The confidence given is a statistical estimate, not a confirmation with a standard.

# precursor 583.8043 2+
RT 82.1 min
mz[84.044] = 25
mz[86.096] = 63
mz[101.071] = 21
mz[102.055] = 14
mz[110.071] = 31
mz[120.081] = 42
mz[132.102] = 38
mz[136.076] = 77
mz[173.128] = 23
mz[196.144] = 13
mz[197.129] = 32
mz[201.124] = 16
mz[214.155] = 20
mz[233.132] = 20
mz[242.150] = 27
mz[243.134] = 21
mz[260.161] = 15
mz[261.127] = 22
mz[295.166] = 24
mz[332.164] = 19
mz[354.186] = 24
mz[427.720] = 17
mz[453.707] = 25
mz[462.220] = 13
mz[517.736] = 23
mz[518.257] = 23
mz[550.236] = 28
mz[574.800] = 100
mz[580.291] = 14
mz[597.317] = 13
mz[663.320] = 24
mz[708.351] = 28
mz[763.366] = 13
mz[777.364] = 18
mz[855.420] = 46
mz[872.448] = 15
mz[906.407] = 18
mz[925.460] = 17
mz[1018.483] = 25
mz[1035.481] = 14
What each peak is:
- y1+, 132.102
- y2+, 295.166
- y5++, 354.186
- y6++, 427.720
- y7+, 925.460
- b2+, 242.150
- b5+, 597.317
- b7+, 872.448
- b8++, 518.257
- b5-NH3+, 580.291
- b6-NH3+, 708.351
- b7-NH3+, 855.420
- b8-NH3+, 1018.483
- a1+, 101.071
- a2+, 214.155
- p-H2O++, 574.800
- Imm-Q-NH3, 84.044
- Imm-L/I, 86.096
- Imm-H, 110.071
- Imm-F, 120.081
- Imm-Y, 136.076
Peptide candidates: {"QLAFHQFYI": 0.99}
Elemental formula: C58H79N13O13
Calculated monoisotopic mass: 1165.5920 Da
Bond coverage: 6 of 8
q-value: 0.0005
From protein: Presenilin-1 (PSEN1, P49768)
Protein positions: 459-467
Organism: Homo sapiens
Observed mass: 1165.594 Da
Residues the ladder does not order: Q1-L2, Q6-F7

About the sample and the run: The origin of the sample is Homo sapiens. Undigested sample; no protease applied. Spectra were acquired by HCD fragmentation; the instrument was Orbitrap Fusion.